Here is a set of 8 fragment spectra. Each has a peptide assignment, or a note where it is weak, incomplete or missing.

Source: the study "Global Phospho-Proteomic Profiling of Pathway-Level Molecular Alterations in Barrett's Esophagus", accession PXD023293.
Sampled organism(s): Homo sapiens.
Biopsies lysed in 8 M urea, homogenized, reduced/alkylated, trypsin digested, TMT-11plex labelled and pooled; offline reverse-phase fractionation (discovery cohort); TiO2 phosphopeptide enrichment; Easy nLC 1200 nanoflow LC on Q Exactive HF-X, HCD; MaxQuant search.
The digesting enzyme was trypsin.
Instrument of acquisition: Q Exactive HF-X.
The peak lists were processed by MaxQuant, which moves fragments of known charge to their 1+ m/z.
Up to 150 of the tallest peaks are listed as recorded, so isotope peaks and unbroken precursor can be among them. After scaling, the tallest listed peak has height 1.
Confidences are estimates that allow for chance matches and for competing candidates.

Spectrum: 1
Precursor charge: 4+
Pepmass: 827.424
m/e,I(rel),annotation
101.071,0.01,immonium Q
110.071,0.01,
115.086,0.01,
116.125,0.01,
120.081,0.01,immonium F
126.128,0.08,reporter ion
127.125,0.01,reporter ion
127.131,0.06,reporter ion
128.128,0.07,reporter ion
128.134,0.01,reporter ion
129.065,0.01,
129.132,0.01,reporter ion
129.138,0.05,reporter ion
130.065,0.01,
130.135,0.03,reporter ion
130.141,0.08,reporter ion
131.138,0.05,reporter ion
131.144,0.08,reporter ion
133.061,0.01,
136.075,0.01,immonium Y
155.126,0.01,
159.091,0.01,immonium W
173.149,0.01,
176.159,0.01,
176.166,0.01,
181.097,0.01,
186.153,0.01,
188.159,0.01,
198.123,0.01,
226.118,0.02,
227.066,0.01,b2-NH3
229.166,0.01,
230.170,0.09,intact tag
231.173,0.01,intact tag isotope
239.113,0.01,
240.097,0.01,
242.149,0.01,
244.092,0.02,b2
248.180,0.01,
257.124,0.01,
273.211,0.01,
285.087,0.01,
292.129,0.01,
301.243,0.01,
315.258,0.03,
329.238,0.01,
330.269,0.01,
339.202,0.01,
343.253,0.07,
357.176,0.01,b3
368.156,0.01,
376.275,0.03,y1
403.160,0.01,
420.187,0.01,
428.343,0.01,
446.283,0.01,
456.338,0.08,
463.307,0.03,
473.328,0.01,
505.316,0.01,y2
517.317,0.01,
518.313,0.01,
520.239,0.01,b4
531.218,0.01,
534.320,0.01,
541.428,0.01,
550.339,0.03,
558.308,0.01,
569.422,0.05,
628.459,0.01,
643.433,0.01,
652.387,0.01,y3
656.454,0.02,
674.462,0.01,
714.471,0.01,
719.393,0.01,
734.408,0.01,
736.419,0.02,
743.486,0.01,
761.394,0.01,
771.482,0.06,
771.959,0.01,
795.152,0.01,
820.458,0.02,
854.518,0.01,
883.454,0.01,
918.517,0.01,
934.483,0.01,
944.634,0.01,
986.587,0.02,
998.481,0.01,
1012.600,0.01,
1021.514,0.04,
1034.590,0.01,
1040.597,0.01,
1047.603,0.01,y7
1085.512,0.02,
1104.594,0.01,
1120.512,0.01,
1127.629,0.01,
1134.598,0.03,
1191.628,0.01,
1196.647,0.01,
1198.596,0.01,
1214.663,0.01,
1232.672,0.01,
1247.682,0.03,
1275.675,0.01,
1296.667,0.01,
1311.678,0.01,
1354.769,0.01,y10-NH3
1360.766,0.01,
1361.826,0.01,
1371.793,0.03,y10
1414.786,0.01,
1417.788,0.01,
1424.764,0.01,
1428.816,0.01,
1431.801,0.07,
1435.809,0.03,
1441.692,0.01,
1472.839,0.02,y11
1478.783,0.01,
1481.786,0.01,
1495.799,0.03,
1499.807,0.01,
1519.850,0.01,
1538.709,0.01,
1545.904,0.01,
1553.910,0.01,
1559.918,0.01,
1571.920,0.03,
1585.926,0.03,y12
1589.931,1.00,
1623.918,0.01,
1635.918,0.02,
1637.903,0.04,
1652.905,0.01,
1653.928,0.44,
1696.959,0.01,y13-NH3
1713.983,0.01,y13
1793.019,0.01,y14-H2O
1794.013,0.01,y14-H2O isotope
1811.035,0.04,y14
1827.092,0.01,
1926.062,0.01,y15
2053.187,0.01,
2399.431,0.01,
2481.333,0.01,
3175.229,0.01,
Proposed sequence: DQLYQQQYQWDPQLTPARPQGLFEK(tmt) - probable
Chemical formula: C148[13C]4H225N38[15N]O44
Calculated mass: 3305.6672 Da
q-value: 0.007
Protein's organism: Homo sapiens

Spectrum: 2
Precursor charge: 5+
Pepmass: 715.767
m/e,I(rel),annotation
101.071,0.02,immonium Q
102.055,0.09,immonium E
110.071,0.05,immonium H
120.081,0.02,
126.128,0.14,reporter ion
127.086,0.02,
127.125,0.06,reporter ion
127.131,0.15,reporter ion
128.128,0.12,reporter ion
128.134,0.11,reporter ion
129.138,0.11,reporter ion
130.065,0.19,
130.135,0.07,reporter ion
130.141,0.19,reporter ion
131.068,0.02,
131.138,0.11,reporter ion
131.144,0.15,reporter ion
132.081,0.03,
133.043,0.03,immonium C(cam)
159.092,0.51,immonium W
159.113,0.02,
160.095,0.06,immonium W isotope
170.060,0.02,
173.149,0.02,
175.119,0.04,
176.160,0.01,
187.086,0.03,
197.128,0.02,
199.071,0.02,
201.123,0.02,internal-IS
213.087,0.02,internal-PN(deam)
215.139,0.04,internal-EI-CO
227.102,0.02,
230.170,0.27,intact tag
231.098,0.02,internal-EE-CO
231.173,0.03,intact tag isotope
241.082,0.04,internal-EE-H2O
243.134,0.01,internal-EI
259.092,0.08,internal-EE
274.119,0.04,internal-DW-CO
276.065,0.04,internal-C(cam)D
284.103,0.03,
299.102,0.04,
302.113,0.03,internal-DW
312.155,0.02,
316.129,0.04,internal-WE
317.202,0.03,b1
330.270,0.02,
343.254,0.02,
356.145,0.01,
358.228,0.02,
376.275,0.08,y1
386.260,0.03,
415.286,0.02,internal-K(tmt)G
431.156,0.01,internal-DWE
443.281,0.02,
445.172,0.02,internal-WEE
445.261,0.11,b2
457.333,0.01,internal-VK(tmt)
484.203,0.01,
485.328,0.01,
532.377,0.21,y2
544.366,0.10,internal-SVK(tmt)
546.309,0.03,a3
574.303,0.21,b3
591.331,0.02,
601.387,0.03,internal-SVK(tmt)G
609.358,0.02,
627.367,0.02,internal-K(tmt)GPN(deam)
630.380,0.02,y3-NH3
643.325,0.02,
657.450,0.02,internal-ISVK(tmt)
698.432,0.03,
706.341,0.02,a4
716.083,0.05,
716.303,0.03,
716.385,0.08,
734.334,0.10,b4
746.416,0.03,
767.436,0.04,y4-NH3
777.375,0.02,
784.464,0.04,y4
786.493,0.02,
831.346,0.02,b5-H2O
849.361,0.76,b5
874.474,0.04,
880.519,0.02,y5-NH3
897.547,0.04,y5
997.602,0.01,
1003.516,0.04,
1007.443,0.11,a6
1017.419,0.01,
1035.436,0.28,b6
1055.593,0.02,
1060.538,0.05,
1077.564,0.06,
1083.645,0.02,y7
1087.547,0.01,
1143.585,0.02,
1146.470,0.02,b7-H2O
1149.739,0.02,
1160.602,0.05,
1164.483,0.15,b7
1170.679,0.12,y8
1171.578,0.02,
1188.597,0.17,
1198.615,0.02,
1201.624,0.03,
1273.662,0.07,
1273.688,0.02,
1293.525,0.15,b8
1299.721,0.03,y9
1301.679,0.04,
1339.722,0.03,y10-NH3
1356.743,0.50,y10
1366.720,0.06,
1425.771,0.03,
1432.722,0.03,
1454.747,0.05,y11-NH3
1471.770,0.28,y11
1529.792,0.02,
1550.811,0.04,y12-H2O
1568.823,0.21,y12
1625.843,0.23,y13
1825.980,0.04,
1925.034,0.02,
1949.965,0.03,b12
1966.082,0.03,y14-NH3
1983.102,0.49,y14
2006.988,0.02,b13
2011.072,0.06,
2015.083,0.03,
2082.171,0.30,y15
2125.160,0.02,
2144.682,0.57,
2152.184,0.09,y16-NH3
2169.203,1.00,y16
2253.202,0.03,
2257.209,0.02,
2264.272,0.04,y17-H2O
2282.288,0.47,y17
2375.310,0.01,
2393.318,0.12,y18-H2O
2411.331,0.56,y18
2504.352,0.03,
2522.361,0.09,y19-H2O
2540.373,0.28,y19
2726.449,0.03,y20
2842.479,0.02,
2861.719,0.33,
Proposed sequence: (tmt)-SQEC(cam)DWEEISVK(tmt)GPN(deam)GESSVIHDRK(tmt) - confident
Chemical formula: C144[13C]12H247N38[15N]3O52S
Calculated mass: 3573.7978 Da
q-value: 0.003
Protein's organism: Homo sapiens

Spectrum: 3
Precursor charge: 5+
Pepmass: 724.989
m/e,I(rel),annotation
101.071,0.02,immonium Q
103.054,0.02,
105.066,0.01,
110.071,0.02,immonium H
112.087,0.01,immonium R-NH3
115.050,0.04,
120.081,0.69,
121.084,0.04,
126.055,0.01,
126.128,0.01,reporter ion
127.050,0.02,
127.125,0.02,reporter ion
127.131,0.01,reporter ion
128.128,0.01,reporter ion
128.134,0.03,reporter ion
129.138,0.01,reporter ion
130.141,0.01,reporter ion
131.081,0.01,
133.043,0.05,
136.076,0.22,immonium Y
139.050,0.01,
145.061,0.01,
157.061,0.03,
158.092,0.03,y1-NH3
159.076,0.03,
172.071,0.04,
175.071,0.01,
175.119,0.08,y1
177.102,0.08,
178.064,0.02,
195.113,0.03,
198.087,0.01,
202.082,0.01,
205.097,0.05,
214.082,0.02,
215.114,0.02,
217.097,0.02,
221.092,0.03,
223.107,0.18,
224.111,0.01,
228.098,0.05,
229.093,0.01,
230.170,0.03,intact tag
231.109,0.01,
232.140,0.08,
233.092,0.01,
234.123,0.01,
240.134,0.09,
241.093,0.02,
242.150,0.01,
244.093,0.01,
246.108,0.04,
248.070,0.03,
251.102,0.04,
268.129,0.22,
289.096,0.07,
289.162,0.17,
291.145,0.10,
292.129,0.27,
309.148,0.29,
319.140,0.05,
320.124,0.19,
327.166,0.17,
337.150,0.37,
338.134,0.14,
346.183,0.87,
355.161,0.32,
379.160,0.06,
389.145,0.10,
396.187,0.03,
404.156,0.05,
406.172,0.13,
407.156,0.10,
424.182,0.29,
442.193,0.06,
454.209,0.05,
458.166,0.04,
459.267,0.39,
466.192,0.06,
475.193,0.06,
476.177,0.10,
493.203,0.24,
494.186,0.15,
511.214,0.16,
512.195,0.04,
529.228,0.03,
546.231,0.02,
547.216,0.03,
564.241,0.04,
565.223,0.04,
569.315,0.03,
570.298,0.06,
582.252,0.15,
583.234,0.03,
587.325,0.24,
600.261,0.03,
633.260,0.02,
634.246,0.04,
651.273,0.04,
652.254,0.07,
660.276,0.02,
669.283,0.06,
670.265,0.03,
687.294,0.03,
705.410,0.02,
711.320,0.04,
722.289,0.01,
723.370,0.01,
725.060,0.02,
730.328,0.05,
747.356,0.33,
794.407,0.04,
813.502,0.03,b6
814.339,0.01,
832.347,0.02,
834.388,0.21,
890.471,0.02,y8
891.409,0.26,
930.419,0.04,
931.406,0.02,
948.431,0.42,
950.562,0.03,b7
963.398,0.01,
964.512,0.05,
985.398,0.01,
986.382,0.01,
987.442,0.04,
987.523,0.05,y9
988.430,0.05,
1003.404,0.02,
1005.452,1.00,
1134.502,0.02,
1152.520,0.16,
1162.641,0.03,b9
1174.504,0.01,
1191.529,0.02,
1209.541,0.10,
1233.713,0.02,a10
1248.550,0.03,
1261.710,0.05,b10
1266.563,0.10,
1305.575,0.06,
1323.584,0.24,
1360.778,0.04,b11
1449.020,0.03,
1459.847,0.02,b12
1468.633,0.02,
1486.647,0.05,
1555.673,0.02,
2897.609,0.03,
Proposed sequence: (tmt)-SLGNVIHPDVVVN(deam)GGQDQSK(tmt)EPPYGADVLR isolated at M+1 - unlikely

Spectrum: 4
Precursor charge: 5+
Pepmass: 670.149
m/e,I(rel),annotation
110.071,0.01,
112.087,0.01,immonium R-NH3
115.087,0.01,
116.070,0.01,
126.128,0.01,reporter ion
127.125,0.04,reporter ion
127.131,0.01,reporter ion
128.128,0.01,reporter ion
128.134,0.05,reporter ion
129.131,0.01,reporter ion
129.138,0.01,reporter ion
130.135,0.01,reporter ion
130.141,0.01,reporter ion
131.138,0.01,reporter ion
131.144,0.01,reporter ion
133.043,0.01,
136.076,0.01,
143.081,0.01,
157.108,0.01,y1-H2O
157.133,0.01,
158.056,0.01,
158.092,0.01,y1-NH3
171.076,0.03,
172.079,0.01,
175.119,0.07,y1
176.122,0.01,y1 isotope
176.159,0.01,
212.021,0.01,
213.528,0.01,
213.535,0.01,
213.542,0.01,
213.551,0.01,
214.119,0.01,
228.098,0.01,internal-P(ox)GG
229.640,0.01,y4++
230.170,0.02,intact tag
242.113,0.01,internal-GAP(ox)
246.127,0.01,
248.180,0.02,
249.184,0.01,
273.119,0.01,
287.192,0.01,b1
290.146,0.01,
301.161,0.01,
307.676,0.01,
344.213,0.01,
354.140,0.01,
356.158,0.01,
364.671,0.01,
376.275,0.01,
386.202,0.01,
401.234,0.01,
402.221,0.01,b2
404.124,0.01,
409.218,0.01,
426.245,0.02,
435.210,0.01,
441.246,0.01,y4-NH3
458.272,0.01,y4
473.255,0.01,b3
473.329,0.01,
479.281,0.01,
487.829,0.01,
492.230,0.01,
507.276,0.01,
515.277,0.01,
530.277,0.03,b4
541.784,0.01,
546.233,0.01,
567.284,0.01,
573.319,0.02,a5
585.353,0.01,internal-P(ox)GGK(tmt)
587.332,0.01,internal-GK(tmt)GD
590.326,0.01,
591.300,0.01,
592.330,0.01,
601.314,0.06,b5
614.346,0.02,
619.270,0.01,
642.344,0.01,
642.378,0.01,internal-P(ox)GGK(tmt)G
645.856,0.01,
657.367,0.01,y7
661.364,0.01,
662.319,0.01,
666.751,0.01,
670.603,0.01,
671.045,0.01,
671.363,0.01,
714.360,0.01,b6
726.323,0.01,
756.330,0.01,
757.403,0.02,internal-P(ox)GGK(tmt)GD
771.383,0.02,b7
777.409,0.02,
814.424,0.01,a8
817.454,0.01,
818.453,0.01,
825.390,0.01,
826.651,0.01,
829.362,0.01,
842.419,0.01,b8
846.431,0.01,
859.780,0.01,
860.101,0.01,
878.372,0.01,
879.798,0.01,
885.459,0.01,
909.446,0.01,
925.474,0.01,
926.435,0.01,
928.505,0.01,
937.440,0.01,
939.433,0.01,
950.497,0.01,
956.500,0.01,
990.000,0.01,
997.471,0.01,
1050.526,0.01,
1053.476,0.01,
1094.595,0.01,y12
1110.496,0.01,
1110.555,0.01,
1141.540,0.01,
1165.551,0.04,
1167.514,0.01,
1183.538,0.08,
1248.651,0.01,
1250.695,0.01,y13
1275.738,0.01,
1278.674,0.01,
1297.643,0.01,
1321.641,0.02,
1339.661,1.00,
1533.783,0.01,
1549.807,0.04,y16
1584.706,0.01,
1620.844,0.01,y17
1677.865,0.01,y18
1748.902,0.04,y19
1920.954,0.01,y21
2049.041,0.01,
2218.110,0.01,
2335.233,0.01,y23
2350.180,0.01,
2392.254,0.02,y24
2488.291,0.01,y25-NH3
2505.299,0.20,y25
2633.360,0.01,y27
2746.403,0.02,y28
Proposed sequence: (tmt)-GDAGAP(ox)GAP(ox)GGK(tmt)GDAGAP(ox)GERGPP(ox)GLAGAP(ox)GLR - unlikely

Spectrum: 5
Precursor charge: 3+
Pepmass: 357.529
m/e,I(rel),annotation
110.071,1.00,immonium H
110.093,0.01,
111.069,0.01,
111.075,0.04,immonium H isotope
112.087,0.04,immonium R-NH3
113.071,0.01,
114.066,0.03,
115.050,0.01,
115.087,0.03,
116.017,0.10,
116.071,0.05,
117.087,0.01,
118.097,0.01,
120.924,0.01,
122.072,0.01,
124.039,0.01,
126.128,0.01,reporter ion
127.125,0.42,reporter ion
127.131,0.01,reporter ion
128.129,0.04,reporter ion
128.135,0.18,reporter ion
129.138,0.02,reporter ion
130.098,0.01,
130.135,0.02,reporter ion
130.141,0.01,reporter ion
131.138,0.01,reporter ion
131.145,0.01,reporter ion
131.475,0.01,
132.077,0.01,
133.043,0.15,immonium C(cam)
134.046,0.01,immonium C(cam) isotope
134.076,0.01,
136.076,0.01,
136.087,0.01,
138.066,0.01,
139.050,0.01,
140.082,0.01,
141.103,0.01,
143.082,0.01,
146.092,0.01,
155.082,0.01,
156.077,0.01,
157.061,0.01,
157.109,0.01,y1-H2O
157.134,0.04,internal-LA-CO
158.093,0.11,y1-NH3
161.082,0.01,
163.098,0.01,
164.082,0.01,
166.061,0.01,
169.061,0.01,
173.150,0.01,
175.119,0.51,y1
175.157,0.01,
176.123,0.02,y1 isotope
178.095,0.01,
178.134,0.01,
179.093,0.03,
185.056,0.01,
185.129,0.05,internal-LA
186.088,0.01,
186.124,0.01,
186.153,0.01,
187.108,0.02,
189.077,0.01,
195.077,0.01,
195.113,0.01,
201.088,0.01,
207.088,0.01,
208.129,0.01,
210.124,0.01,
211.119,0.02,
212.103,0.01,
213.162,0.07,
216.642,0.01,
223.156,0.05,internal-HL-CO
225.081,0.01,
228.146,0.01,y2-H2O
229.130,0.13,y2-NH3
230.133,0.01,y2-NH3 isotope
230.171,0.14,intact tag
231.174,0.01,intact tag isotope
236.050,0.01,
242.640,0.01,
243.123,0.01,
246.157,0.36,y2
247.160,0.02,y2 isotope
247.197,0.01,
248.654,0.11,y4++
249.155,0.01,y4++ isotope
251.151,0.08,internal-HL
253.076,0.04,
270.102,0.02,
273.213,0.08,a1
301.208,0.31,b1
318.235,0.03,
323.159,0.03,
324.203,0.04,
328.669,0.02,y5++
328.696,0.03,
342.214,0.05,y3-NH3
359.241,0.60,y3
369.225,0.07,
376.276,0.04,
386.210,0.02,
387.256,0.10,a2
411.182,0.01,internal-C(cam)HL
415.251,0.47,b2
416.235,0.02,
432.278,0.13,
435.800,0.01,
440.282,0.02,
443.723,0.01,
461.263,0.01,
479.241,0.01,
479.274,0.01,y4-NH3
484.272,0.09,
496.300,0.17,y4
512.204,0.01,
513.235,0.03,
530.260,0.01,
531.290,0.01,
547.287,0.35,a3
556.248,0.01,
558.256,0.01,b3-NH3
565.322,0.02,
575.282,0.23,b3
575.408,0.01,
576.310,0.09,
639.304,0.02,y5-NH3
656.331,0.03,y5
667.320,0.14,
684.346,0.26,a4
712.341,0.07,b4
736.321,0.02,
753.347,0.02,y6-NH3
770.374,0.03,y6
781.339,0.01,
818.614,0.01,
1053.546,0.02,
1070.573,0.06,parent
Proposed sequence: (tmt)-ANC(cam)HLAR - confident
Chemical formula: C41[13C]4H76N15[15N]O12S
Calculated mass: 1069.5654 Da
Protein's organism: Homo sapiens
Peptide ends: one end was not made by the enzyme

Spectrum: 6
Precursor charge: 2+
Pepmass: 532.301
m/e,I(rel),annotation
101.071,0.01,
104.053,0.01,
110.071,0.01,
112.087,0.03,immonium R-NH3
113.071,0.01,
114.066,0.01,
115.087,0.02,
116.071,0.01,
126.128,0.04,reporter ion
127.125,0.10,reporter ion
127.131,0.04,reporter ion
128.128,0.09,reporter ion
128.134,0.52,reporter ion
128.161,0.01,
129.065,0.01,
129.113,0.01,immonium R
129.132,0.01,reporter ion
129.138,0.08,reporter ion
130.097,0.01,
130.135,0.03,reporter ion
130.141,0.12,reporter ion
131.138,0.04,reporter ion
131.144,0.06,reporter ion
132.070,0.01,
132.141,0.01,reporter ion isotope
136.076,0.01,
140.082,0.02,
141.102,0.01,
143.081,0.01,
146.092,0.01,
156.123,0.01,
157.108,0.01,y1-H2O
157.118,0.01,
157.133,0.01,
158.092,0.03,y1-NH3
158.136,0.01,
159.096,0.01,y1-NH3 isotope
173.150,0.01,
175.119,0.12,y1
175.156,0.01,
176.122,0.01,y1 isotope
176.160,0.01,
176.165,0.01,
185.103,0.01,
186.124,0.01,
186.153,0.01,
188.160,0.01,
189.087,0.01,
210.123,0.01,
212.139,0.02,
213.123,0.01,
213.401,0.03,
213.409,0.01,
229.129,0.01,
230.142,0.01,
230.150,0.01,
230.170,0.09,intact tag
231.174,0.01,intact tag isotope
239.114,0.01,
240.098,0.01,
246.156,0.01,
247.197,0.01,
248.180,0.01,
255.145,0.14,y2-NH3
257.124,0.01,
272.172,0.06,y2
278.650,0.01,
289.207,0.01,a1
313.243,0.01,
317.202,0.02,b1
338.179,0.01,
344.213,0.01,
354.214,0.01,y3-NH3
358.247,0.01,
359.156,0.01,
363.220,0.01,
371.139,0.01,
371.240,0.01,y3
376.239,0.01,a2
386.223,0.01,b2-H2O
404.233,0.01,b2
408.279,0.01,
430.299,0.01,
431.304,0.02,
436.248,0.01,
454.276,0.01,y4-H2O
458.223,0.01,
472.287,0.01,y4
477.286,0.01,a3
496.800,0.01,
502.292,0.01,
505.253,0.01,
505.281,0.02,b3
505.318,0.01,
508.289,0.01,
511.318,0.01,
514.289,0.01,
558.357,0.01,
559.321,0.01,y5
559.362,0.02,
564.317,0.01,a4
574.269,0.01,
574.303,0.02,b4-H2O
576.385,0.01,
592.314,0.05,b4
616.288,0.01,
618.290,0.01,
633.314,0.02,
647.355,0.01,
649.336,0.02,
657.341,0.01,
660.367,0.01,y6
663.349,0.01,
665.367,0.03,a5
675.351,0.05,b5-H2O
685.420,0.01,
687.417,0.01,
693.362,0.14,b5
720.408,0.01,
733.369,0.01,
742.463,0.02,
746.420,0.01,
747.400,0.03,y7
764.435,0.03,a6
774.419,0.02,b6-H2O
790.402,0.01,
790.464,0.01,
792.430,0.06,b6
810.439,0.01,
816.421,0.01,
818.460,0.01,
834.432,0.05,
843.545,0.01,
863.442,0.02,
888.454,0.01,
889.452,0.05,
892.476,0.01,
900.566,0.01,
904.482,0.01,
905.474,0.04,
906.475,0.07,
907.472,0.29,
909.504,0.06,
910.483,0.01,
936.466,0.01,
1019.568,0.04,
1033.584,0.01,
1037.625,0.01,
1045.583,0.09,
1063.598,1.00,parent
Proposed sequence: (tmt)-SSTSTVPR - confident
Chemical formula: C41[13C]4H79N12[15N]O16
Calculated mass: 1062.5872 Da
Protein's organism: Homo sapiens
Peptide ends: one end was not made by the enzyme

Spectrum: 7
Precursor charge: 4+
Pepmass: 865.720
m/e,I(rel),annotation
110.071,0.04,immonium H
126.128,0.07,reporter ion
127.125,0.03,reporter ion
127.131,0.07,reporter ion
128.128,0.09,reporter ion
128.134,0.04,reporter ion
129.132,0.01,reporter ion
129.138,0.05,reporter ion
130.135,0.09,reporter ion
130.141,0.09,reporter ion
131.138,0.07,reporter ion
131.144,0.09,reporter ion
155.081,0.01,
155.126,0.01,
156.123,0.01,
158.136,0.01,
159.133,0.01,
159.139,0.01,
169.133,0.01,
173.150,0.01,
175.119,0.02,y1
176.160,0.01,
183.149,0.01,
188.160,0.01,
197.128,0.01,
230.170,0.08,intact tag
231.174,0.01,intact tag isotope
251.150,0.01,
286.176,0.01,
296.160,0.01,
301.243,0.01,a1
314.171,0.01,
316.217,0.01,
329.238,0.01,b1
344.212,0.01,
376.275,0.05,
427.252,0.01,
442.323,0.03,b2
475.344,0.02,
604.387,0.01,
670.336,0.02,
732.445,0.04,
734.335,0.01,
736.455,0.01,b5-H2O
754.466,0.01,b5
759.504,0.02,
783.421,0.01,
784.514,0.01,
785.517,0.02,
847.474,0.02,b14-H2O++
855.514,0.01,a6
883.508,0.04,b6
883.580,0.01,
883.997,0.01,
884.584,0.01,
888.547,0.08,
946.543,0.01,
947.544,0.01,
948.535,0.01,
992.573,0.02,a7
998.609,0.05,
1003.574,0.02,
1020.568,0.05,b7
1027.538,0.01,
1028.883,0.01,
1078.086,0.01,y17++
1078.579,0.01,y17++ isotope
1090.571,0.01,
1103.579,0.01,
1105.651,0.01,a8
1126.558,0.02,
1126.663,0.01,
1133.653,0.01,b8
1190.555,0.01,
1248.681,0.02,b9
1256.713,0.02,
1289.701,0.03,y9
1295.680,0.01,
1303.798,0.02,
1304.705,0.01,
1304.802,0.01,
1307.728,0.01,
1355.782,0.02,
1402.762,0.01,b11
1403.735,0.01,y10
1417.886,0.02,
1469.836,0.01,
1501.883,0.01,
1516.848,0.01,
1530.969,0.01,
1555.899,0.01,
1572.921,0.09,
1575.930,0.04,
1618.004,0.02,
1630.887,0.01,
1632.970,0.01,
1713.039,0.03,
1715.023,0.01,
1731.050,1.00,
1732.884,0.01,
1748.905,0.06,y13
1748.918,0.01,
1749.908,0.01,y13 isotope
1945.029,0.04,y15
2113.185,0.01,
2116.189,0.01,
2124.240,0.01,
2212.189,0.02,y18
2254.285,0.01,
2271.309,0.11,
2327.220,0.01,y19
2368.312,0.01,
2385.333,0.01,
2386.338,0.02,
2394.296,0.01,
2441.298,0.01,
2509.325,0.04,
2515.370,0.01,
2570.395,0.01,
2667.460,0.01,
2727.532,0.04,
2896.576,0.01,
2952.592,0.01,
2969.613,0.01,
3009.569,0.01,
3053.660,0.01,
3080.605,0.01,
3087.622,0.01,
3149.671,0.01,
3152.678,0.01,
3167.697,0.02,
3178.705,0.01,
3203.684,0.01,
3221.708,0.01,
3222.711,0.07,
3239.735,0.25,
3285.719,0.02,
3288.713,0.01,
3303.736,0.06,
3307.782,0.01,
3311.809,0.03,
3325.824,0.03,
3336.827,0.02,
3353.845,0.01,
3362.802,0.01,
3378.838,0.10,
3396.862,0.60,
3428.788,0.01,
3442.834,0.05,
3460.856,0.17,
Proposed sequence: (tmt)-VIPSQEHLN(deam)GPLPVPFTNGEIQK(tmt)ENSR - probable
Chemical formula: C148[13C]8H249N39[15N]2O47
Calculated mass: 3458.8564 Da
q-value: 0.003
Protein's organism: Homo sapiens

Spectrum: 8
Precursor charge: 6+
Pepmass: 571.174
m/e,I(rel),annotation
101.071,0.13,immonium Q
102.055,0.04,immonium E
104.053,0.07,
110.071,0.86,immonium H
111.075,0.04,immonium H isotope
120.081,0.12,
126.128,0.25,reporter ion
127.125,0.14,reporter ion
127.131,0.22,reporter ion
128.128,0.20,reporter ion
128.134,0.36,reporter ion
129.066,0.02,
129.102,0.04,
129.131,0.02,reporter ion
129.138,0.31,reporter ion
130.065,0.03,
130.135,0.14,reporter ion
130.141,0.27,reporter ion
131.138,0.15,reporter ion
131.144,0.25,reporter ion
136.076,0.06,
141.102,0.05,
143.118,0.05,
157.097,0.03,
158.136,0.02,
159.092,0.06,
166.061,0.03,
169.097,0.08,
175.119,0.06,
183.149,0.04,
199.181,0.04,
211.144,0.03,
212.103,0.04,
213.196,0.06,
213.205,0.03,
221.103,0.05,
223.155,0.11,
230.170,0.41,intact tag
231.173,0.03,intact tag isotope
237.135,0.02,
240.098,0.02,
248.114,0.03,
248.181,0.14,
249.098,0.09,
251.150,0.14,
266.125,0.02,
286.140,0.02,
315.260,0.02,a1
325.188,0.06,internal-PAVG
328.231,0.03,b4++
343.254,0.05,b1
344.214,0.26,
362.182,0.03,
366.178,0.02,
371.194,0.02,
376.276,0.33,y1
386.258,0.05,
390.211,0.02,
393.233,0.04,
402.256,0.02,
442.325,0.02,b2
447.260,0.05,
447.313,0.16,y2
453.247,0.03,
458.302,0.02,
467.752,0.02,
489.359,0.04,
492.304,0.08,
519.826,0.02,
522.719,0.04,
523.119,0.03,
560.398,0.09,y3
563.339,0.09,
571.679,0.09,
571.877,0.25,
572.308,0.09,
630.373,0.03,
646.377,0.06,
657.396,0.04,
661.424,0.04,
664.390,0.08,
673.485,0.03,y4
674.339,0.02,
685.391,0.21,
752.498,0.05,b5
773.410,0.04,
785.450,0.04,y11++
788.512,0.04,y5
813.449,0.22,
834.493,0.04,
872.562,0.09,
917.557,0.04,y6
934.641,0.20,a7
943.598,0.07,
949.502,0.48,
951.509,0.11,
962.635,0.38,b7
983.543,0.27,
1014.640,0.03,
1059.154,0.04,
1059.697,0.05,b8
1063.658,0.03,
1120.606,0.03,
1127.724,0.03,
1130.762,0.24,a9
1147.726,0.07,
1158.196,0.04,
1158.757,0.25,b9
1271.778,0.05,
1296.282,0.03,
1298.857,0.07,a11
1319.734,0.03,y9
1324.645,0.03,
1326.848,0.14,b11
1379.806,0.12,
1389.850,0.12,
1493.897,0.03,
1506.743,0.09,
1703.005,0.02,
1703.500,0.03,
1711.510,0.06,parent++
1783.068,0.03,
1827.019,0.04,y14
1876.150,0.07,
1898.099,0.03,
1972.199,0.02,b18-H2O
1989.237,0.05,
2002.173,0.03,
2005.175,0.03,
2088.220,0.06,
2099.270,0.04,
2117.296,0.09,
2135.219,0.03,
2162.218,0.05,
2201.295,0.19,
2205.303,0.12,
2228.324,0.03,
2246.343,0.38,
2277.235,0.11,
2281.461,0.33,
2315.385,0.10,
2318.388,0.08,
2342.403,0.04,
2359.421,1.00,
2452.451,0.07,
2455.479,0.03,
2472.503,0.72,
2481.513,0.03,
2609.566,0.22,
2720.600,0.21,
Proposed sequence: (tmt)-LVGRPPLPVPAVGIGTVHLHQHEDILAK(tmt) - confident
Chemical formula: C152[13C]8H263N41[15N]2O39
Calculated mass: 3421.0127 Da
Protein's organism: Homo sapiens